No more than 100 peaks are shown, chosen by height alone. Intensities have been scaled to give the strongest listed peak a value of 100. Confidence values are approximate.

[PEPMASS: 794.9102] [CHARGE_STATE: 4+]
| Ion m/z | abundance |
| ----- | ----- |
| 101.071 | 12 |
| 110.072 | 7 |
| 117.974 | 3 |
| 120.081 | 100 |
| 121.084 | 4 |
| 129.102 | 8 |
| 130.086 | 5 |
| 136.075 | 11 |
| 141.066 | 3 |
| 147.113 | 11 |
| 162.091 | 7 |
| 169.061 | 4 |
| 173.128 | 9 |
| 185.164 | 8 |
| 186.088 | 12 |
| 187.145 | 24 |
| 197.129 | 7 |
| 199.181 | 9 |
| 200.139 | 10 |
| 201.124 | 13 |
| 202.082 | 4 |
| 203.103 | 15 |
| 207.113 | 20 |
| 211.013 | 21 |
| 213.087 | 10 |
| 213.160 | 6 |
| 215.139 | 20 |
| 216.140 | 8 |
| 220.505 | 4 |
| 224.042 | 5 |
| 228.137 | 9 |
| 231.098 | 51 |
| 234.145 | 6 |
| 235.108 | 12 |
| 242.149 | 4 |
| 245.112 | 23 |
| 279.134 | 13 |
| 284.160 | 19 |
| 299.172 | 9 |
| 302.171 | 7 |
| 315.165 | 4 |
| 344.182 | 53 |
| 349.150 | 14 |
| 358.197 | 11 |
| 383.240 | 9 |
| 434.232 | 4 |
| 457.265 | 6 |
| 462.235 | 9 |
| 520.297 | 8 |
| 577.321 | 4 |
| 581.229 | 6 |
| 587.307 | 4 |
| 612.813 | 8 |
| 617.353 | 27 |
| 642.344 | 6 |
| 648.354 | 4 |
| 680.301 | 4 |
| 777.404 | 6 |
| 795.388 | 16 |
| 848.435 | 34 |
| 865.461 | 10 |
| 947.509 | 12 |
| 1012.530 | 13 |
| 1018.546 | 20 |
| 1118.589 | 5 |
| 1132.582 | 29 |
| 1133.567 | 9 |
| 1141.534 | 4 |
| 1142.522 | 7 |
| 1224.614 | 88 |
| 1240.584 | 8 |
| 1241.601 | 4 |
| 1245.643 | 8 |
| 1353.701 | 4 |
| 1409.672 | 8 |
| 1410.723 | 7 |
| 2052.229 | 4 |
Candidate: FSNLVAQHEDVISLTIGQPDFFTPHHVK [high, 99%]
Modified residues: none; Chemical formula: C146H218N38O42; Monoisotopic mass: 3175.6091 Da; Mass error: +0.8 ppm; Intensity explained: 61%; Backbone bonds with an ion: 15 of 27; Taxon: Bacillus subtilis; Observed mass: 3175.612 Da; Order taken from the database: F1-S2, V5-D10, S13-L14, T15-I16, G17-Q18, P19-D20, F22-T23, H26-V27
Matched peaks: 101.07: imm(Q), 110.07: imm(H), 120.08: imm(F), 121.08: imm(F) iso1, 129.10: y(1)-H2O, 130.09: y(1)-NH3, 147.11: y(1), 173.13: int. IS-CO, 185.16: int. LV-CO, 186.09: int. GQ, 187.15: int. LT-CO, 197.13: int. LT-H2O, 200.14: int. NL-CO, 201.12: int. IS, 202.08: int. SN, 207.11: a(2), 213.09: int. PD, 213.16: int. LV, 215.14: int. LT, 228.14: int. NL, 235.11: b(2), 284.16: int. SLT-H2O, 299.17: int. VAQ, 302.17: int. SLT, 315.17: int. SNL, 349.15: b(3), 383.24: y(3), 462.24: b(4), 520.30: y(4), 612.81: y(10)²⁺, 617.35: y(5), 777.40: b(14)²⁺, 848.44: y(7)-NH3, 865.46: y(7), 1012.53: y(8), 1018.55: y(18)²⁺, 1141.53: b(10), 1224.61: y(10), 1240.58: b(11), 1353.70: b(12), 1409.67: y(12)

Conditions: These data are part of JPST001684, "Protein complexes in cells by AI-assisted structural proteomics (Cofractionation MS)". Sample from Bacillus subtilis subsp. subtilis str. 168. Conditions of this sample: strain: 168. Peptides were generated by digestion with trypsin. Instrument for these spectra: Q Exactive.